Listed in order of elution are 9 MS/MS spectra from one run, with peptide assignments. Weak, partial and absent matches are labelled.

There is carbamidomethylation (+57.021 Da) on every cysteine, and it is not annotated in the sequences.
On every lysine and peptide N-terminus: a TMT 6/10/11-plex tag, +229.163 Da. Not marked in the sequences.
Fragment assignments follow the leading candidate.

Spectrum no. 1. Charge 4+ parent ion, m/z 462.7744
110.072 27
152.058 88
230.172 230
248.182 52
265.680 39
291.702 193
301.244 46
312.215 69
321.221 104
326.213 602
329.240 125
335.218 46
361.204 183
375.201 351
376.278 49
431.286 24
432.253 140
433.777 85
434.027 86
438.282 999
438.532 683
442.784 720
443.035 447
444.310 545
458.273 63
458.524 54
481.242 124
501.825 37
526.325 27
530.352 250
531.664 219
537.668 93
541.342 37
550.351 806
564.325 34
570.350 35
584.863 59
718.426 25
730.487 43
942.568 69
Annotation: 376.278 = y1 +K, 530.352 = y3 +PG, 265.680 = y3++, 444.310 = y4++ +K, 501.825 = y5++ +D, 550.351 = y6++ +P, 329.240 = b1 +V, 291.702 = b3++ +PR, 375.201 = b4++ +S[+79.9663], 481.242 = b6++ +PD, 541.342 = y6-H2O++, 584.863 = y7-H3PO4++, 326.213 = b4-H3PO4++, 432.253 = b6-H3PO4++, 301.244 = a1, 438.282 = precursor-H3PO4++++, 458.273 = precursor-H2O++++, 458.524 = precursor-NH3++++, 570.350 = int. PDK, 230.172 = intact tag, 438.532 = precursor-H3PO4++++ isotope
Hits:
#1 VPRS[+79.9663]PDKPGK | 99%
PTMs: phosphorylation on S4; Mass error: +2.5 ppm; Share of listed intensity explained: 69%; Cleavages seen: 7 of 9; Protein: Hepatocyte nuclear factor 3-beta (FOXA2, Q9Y261); Organism: Homo sapiens; Precursor neutral mass: 1847.068 Da

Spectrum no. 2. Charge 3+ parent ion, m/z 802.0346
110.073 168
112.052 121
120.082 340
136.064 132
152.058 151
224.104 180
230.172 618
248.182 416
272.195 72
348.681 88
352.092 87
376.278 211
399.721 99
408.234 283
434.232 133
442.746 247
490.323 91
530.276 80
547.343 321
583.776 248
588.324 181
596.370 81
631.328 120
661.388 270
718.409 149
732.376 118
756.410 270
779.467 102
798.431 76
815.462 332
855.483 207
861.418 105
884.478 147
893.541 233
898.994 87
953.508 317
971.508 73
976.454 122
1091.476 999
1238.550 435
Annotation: 376.278 = y1 +K, 490.323 = y2 +N, 547.343 = y3 +G, 661.388 = y4 +N, 718.409 = y5 +G, 815.462 = y6 +P, 408.234 = y6++, 583.776 = y9++ +PSS[+79.9663], 530.276 = b3 +EGN, 631.328 = b4 +T, 732.376 = b5 +T, 861.418 = b6 +E, 976.454 = b7 +D, 1091.476 = b8 +D, 1238.550 = b9 +F, 798.431 = y6-NH3, 399.721 = y6-NH3++, 884.478 = y7-H3PO4, 442.746 = y7-H3PO4++, 971.508 = y8-H3PO4, 352.092 = int. PSS[+79.9663], 120.082 = F immonium, 230.172 = intact tag
Hits:
#1 EGNTTEDDFPSS[+79.9663]PGNGNK | 95%
PTMs: phosphorylation on S12; Mass error: +7.7 ppm; Share of listed intensity explained: 65%; Cleavages seen: 13 of 17; Protein: Pre-mRNA-splicing regulator WTAP (WTAP, Q15007); Organism: Homo sapiens; Precursor neutral mass: 2403.082 Da

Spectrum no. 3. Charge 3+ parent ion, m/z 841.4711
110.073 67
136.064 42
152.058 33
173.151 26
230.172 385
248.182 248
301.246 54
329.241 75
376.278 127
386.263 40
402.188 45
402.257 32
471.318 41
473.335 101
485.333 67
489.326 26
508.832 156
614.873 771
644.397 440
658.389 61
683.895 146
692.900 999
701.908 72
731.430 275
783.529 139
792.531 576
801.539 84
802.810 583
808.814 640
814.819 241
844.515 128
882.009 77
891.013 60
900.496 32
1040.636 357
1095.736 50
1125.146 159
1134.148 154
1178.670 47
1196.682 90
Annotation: 376.278 = y1 +K, 644.397 = y4 +PGN, 731.430 = y5 +S, 844.515 = y6 +L, 1040.636 = y8 +PV, 329.241 = b1 +V, 386.263 = b2 +G, 485.333 = b3 +V, 508.832 = b6++ +SSK, 614.873 = b8++ +PD, 658.389 = b9++ +S, 1196.682 = y10-H3PO4, 692.900 = b10-H3PO4++, 891.013 = b14-H3PO4++, 301.246 = a1, 808.814 = precursor-H3PO4+++, 230.172 = intact tag
Hits:
#1 VGVSSKPDSS[+79.9663]PVLSPGNK | 98%
PTMs: phosphorylation on S10; Mass error: +6.1 ppm; Share of listed intensity explained: 61%; Cleavages seen: 11 of 17; Protein: Misshapen-like kinase 1 (MINK1, Q8N4C8); Organism: Homo sapiens; Precursor neutral mass: 2521.391 Da

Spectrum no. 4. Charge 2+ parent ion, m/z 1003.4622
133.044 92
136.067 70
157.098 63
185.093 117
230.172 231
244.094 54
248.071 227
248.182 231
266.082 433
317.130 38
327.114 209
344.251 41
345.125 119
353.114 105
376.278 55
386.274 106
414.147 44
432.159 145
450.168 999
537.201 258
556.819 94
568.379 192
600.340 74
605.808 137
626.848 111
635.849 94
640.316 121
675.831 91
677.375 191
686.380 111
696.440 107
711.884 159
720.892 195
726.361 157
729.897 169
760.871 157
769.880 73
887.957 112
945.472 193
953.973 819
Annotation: 266.082 = y2 +CS, 353.114 = y3 +S, 450.168 = y4 +P, 537.201 = y5 +S, 386.274 = b1 +R, 605.808 = b8++, 248.071 = y2-H2O, 432.159 = y4-H2O, 568.379 = b3-H3PO4, 696.440 = b4-H3PO4, 556.819 = b8-H3PO4++, 600.340 = b9-H3PO4++, 640.316 = b9-H2O++, 635.849 = b10-H3PO4++, 686.380 = b11-H3PO4++, 726.361 = b11-H2O++, 729.897 = b12-H3PO4++, 769.880 = b12-H2O++, 157.098 = int. SP-CO, 185.093 = int. SP, 327.114 = int. PSC-H2O, 345.125 = int. PSC, 133.044 = C(cam) immonium, 230.172 = intact tag
Hits:
#1 RLS[+79.9663]QSSLESATSPSCS | 65%
#2 RLSQSS[+79.9663]LESATSPSCS | 25%
#3 RLSQS[+79.9663]SLESATSPSCS | 10%
Too few site-determining ions to place the modification firmly.
Protein: Regulating synaptic membrane exocytosis protein 3 (RIMS3, Q9UJD0); Organism: Homo sapiens; Precursor neutral mass: 2004.910 Da

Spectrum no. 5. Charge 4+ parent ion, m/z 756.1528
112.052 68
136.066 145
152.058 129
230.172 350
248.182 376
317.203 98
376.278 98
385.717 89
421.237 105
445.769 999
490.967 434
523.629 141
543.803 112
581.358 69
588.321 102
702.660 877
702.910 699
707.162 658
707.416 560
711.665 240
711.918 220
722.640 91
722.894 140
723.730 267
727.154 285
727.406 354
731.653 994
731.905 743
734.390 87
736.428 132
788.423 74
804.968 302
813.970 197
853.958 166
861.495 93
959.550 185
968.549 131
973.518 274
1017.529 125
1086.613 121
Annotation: 376.278 = y1 +K, 445.769 = y6++, 523.629 = y10+++, 317.203 = b1 +S, 588.321 = b4 +PSS, 973.518 = b8, 1086.613 = b9 +I, 959.550 = y7-H3PO4, 727.406 = y9-H2O++, 731.653 = precursor-H3PO4++++, 230.172 = intact tag, 731.905 = precursor-H3PO4++++ isotope
Hits:
#1 SPSSLSANIISS[+79.9663]PKGS[+79.9663]PSSSRK | 60%
#2 SPSSLSANIIS[+79.9663]SPKGS[+79.9663]PSSSRK | 15%
Too few site-determining ions to place the modification firmly.
Precursor neutral mass: 3020.582 Da

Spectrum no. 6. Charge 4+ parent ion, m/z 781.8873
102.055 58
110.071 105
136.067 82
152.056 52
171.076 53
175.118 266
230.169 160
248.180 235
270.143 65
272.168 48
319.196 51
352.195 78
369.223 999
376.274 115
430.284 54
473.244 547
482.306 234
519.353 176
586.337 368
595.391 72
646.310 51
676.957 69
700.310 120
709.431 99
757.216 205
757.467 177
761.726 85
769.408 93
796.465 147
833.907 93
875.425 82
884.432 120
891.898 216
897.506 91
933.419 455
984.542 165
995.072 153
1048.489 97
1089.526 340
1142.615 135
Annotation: 175.118 = y1 +R, 272.168 = y2 +P, 369.223 = y3 +P, 482.306 = y4 +I, 595.391 = y5 +I, 709.431 = y6 +N, 796.465 = y7 +S, 897.506 = y8 +T, 984.542 = y9 +S, 1142.615 = y11 +SA, 430.284 = b2 +TV, 700.310 = b10++, 891.898 = b15++, 352.195 = y3-NH3, 586.337 = b4-H3PO4, 1048.489 = b8-H3PO4, 933.419 = b16-H2O++, 230.169 = intact tag
Hits:
#1 TVSS[+79.9663]PPTS[+79.9663]PRPGSAATVSASTSNIIPPR | 70%
#2 TVS[+79.9663]SPPTS[+79.9663]PRPGSAATVSASTSNIIPPR | 15%
#3 TVSS[+79.9663]PPT[+79.9663]SPRPGSAATVSASTSNIIPPR | 10%
Too few site-determining ions to place the modification firmly.
Protein: Signal recognition particle subunit SRP72 (SRP72, O76094); Organism: Homo sapiens; Precursor neutral mass: 3123.520 Da

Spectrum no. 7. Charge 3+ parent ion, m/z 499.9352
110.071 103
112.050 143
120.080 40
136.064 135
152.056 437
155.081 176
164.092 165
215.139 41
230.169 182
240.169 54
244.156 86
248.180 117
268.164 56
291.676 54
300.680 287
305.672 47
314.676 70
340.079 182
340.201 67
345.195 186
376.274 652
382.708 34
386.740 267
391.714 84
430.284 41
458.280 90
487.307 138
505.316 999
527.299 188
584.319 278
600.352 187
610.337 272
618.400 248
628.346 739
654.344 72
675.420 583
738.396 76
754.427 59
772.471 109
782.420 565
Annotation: 376.274 = y1 +K, 505.316 = y2 +E, 618.400 = y3 +L, 675.420 = y4 +G, 772.471 = y5 +P, 386.740 = y5++, 345.195 = b1 +D, 458.280 = b2 +L, 487.307 = y2-H2O, 244.156 = y2-H2O++, 527.299 = b3-H3PO4, 628.346 = b4-H3PO4, 782.420 = b6-H3PO4, 430.284 = a2, 155.081 = int. PG, 268.164 = int. PGL, 230.169 = intact tag
Hits:
#1 DLS[+79.9663]TPGLEK | 90%
#2 DLST[+79.9663]PGLEK | 5%
Too few site-determining ions to place the modification firmly.
PTMs: phosphorylation on S3; Mass error: -3.7 ppm; Share of listed intensity explained: 64%; Cleavages seen: 7 of 8; Protein: Microtubule-associated protein 1B (MAP1B, P46821); Organism: Homo sapiens; Precursor neutral mass: 1496.784 Da

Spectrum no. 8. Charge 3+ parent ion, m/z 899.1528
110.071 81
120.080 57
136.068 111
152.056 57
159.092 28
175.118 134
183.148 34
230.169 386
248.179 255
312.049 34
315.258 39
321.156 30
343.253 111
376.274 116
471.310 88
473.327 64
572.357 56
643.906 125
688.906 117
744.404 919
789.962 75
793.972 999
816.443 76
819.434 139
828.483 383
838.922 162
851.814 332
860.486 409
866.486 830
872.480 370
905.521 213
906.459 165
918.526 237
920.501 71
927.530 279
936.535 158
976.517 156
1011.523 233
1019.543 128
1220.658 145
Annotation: 175.118 = y1 +R, 819.434 = y7, 906.459 = y8 +S, 1019.543 = y9 +L, 688.906 = y10++ +K, 793.972 = y12++ +PI, 976.517 = y15++ +PTS[+79.9663], 343.253 = b1 +L, 471.310 = b2 +Q, 572.357 = b3 +T, 744.404 = b5 +GD, 321.156 = y2-NH3, 828.483 = y13-H3PO4++, 927.530 = y15-H3PO4++, 1011.523 = b8-H3PO4, 789.962 = b11-H3PO4++, 315.258 = a1, 866.486 = precursor-H3PO4+++, 230.169 = intact tag
Hits:
#1 LQTGDPTS[+79.9663]PIKLSPTSPVYR | 98%
PTMs: phosphorylation on S8; Mass error: -1.2 ppm; Share of listed intensity explained: 63%; Cleavages seen: 10 of 19; Protein: Microtubule-associated tumor suppressor candidate 2 (MTUS2, Q5JR59); Organism: Homo sapiens; Precursor neutral mass: 2694.437 Da

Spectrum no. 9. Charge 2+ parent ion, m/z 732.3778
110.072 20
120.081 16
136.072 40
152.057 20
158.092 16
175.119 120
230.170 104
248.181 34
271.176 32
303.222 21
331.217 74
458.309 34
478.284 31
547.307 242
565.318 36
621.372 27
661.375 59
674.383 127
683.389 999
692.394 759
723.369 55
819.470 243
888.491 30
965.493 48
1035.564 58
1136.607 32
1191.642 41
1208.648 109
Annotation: 175.119 = y1 +R, 458.309 = y4 +GLL, 621.372 = y5 +Y, 819.470 = y7 +PT, 331.217 = b1 +T, 478.284 = b2 +F, 158.092 = y1-NH3, 271.176 = y2-NH3, 888.491 = y8-H3PO4, 1035.564 = y9-H3PO4, 547.307 = b3-H3PO4, 965.493 = b7-H3PO4, 303.222 = a1, 683.389 = precursor-H3PO4++, 723.369 = precursor-H2O++, 120.081 = F immonium, 230.170 = intact tag
Hits:
#1 TFS[+79.9663]PTYGLLR | 98%
PTMs: phosphorylation on S3; Mass error: -0.9 ppm; Share of listed intensity explained: 63%; Cleavages seen: 6 of 9; Protein: Synemin (SYNM, O15061); Organism: Homo sapiens; Precursor neutral mass: 1462.741 Da

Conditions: The biological material was derived from Homo sapiens. The study compares two structurally related multi-kinase inhibitors, foretinib and cabozantinib, in lung cancer cells to explain their different anticancer activity. This dataset holds IMAC phosphoproteomics of H1155 cells treated with either drug or DMSO in duplicate, with all six samples combined in one TMT 6-plex pool and split into fractions. Enzyme: trypsin. Instrument: Q Exactive.